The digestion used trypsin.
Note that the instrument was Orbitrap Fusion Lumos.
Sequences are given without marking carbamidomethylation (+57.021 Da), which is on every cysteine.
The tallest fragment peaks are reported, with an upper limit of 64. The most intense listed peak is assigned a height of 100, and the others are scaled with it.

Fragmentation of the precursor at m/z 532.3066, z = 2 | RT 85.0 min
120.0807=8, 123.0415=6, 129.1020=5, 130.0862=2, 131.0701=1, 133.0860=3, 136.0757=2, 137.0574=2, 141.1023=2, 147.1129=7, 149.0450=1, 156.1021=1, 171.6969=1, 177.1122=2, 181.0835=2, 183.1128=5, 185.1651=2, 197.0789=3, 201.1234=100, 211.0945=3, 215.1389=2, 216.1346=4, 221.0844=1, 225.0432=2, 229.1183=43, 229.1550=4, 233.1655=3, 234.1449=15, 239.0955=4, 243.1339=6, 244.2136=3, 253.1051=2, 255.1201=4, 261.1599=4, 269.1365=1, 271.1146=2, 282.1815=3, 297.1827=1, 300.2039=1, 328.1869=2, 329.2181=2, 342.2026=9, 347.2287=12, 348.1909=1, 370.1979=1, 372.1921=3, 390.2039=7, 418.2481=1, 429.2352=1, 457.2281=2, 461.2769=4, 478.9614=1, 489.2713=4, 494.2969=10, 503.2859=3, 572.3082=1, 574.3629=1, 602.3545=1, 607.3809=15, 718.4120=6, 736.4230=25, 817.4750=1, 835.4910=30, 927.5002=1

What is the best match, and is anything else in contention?
DLVELFLSK (0.99)

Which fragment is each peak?
y1 at 147.1129 | y2 at 234.1449 | y3 at 347.2287 | y4 at 494.2969 | y5 at 607.3809 | y6 at 736.4230 | y7 at 835.4910 | y7(2+) at 418.2481 | b2 at 229.1183 | b3 at 328.1869 | b4 at 457.2281 | y1-H2O at 129.1020 | y1-NH3 at 130.0862 | y2-H2O at 216.1346 | y3-H2O at 329.2181 | y6-H2O at 718.4120 | y7-H2O at 817.4750 | a2 at 201.1234 | a4 at 429.2352 | internal-EL-CO at 215.1389 | internal-LF-CO at 233.1655 | internal-EL at 243.1339 | internal-LF at 261.1599 | internal-LVE at 342.2026 | internal-FLS at 348.1909 | internal-ELF-H2O at 372.1921 | internal-ELF at 390.2039 | internal-LFLS at 461.2769 | internal-VELF at 489.2713 | internal-ELFL at 503.2859 | F immonium at 120.0807

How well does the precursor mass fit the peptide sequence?
The mass error is +2.4 ppm, as the calculated m/z is 532.3053.